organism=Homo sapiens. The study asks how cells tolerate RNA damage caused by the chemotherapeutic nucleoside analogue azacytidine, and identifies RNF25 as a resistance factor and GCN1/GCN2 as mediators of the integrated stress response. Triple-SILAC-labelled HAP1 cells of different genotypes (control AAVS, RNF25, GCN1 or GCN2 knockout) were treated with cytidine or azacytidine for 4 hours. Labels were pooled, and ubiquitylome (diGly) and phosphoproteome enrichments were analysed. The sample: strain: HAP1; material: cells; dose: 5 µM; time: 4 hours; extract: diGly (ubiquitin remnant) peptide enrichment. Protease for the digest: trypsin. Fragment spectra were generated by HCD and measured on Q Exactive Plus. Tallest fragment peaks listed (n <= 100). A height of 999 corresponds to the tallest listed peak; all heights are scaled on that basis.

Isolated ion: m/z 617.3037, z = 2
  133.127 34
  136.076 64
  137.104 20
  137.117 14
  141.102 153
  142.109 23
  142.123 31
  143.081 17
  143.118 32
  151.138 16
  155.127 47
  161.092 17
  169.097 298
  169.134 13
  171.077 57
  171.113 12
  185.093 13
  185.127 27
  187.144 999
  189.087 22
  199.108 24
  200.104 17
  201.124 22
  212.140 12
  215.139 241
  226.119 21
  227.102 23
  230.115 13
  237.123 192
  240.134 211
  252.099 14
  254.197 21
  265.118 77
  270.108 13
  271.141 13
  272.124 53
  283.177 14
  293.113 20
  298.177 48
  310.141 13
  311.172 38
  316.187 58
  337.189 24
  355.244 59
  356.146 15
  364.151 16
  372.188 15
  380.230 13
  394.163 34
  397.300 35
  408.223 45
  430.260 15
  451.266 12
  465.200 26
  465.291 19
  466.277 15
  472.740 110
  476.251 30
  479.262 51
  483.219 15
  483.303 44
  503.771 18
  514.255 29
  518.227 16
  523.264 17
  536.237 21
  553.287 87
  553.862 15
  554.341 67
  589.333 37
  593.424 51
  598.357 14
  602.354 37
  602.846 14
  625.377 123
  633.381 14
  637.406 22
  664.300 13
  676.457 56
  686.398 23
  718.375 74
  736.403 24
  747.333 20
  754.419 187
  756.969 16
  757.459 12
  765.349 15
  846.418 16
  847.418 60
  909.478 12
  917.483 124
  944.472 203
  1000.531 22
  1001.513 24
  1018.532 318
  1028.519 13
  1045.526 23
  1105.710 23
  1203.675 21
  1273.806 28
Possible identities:
- STTPEELYQR(+10)	0.90
Monoisotopic mass: 1232.5913 Da
Share of listed intensity explained: 15%
Cleavages seen: 7 of 9
Neutral mass: 1232.593 Da
Explained peaks: 185.127 [y1] | 476.251 [y3] | 589.333 [y4] | 718.375 [y5] | 847.418 [y6] | 944.472 [y7] | 472.740 [y7++] | 1045.526 [y8] | 523.264 [y8++] | 189.087 [b2] | 514.255 [y8-H2O++] | 171.077 [b2-H2O] | 272.124 [b3-H2O] | 161.092 [a2] | 136.076 [immonium Y]